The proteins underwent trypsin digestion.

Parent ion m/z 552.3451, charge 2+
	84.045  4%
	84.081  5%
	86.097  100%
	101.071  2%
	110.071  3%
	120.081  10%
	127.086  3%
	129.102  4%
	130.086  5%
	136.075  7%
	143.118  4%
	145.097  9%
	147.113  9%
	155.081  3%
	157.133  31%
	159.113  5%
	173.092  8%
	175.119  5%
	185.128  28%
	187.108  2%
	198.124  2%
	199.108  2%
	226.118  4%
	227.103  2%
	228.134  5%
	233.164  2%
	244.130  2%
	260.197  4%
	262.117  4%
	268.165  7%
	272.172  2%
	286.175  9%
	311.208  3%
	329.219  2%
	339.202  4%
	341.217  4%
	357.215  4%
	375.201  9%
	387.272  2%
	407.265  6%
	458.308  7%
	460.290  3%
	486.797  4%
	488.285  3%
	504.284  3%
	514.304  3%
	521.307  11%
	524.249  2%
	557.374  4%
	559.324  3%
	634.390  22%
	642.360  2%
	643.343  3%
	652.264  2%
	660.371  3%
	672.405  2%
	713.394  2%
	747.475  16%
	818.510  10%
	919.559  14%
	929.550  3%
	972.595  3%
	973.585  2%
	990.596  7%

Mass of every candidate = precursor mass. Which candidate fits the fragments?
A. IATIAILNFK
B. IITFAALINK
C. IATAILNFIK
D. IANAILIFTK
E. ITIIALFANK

C. Matched ions (b and y): 9 for A, 2 for B, 12 for C, 6 for D and 2 for E.

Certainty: firm, 99%
Assignments:
147.11 y1
260.20 y2
407.27 y3
521.31 y4
634.39 y5
747.48 y6
818.51 y7
919.56 y8
990.60 y9
185.13 b2
286.18 b3
357.22 b4
129.10 y1-18
130.09 y1-17
504.28 y4-17
486.80 y9-18(2+)
268.17 b3-18
339.20 b4-18
157.13 a2
329.22 a4
145.10 internal AT-28
155.08 internal AT-18
173.09 internal AT
226.12 internal ATA-18
228.13 internal LN
244.13 internal ATA
262.12 internal NF
341.22 internal ILN
375.20 internal LNF
488.29 internal ILNF
84.08 immonium K-17
86.10 immonium L/I
120.08 immonium F